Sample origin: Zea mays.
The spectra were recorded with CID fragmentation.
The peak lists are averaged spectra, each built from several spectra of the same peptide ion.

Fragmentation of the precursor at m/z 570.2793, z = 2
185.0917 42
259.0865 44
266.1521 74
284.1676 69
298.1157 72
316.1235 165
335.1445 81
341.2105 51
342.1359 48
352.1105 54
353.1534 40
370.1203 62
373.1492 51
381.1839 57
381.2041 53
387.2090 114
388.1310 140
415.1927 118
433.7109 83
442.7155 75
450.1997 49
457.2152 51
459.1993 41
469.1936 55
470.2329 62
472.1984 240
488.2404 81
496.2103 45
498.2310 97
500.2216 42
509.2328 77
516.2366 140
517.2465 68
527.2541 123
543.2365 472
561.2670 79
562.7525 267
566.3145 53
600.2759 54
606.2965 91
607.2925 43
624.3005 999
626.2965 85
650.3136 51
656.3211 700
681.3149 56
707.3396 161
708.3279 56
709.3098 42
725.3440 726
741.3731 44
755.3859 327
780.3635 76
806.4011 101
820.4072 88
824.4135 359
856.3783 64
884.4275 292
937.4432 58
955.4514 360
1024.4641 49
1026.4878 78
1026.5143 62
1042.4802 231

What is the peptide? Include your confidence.
#1 PSMVTPGADHK, 99%

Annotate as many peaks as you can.
y2 at 284.1676, y4 at 470.2329, y5 at 527.2541, y6 at 624.3005, y7 at 725.3440, y8 at 824.4135, y9 at 955.4514, y10 at 1042.4802, b2 at 185.0917, b3 at 316.1235, b4 at 415.1927, b5 at 516.2366, b9 at 856.3783, y2-H2O at 266.1521, y3-H2O at 381.1839, y5-H2O at 509.2328, y6-H2O at 606.2965, y6-NH3 at 607.2925, y7-H2O at 707.3396, y7-NH3 at 708.3279, y8-H2O at 806.4011, y9-H2O at 937.4432, y10-H2O at 1024.4641, b3-H2O at 298.1157, b5-H2O at 498.2310, a5 at 488.2404, prec-H2O(2+) at 561.2670, b5 iso1 at 517.2465